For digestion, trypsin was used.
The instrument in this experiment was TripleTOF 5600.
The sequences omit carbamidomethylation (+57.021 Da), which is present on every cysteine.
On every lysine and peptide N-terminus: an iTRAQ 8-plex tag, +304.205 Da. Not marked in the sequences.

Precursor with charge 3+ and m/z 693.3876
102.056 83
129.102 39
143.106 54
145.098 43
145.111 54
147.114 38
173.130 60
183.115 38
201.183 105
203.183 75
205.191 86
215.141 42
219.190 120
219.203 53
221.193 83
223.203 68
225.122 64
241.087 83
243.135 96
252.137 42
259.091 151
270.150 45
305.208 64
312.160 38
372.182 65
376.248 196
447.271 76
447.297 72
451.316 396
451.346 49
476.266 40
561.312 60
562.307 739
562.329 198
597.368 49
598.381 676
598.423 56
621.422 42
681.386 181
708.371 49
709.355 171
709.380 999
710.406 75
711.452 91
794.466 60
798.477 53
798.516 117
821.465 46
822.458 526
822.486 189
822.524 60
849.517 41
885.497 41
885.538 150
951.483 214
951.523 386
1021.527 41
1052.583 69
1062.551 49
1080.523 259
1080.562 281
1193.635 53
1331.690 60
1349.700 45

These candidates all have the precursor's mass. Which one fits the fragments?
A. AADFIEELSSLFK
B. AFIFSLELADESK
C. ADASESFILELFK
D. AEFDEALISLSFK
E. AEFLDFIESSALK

(A)

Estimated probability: 99%
Explained peaks: 102.06 [imm. E]; 225.12 [IE-H2O internal]; 243.14 [IE internal]; 259.09 [EE internal]; 376.25 [b1]; 451.32 [y1]; 562.31 [b3]; 598.38 [y2]; 681.39 [a4]; 709.38 [b4]; 794.47 [a5]; 798.52 [y4]; 822.46 [b5]; 885.54 [y5]; 951.52 [b6]; 1062.55 [b7-H2O]; 1080.56 [b7]; 1193.64 [b8]; 1349.70 [b10-H2O]